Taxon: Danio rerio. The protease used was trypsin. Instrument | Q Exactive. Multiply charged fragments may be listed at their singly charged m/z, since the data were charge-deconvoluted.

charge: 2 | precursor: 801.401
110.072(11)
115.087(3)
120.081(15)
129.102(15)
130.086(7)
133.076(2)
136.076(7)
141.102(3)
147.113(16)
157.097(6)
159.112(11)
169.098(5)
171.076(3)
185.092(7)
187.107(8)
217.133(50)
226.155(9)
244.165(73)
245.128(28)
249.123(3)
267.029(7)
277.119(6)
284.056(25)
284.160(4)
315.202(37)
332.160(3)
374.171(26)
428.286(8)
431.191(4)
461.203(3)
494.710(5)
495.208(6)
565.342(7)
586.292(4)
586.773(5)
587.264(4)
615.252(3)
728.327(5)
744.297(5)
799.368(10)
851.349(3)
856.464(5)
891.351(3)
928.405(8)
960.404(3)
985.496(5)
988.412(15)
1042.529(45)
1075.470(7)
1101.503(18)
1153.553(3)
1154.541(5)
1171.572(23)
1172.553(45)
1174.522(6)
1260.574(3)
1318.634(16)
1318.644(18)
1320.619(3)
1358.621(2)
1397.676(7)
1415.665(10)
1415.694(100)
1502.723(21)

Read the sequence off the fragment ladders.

The neutral mass of the precursor (m/z 801.401, 2+) is 1600.787 Da.

y series (read from the C-terminus; start 19.018, water plus a proton):
y1 147.113: +128.095 = K
y2 244.165: +97.052 = P
y3 315.202: +71.037 = A
y4 428.286: +113.084 = L/I
y5 565.342: +137.056 = H
y7 856.464: +291.122 = a gap that could be Q + Y
y? 1042.529: +186.065 = a gap that could be W, or A + D, or E + G
y? 1171.572: +129.043 = E
y? 1318.644: +147.072 = F
y? 1415.694: +97.050 = P
y? 1502.723: +87.029 = S
End of the y ladder to MH+: 99.07 = V

b series, N-terminal end first, starting from the mass of a proton (1.007):
b2 187.107: +186.100 = a gap that could be S + V
b3 284.160: +97.053 = P
b? 1174.522: +890.362 = a stretch of undetermined residues

From these steps alone: VSPFE[186.065][291.122]HLAPK. L stands for leucine or isoleucine, which have the same mass.

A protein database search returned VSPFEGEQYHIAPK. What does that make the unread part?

GE weighs 186.064, for the gap of 186.065.
QY weighs 291.122, for the gap of 291.122.
Total: 1600.789 Da calculated, 1600.787 Da from the precursor.

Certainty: very high
Fragment annotation: 110.072 [Imm-H], 120.081 [Imm-F], 129.102 [y1-H2O+], 130.086 [y1-NH3+], 136.076 [Imm-Y], 147.113 [y1+], 157.097 [SP-CO internal], 159.112 [a2+], 169.098 [b2-H2O+], 185.092 [SP internal], 187.107 [b2+], 217.133 [PF-CO internal], 226.155 [y2-H2O+], 244.165 [y2+], 245.128 [PF internal], 249.123 [FE-CO internal], 277.119 [FE internal], 284.160 [b3+], 315.202 [y3+], 332.160 [SPF internal], 374.171 [PFE internal], 428.286 [y4+], 431.191 [PFEG internal], 461.203 [SPFE internal], 565.342 [y5+], 586.292 [y10++], 728.327 [b7-H2O+], 856.464 [y7+], 1042.529 [y9+], 1153.553 [y10-H2O+], 1154.541 [y10-NH3+], 1171.572 [y10+], 1174.522 [b10+], 1318.644 [y11+], 1358.621 [b12+], 1397.676 [y12-H2O+], 1415.694 [y12+], 1502.723 [y13+]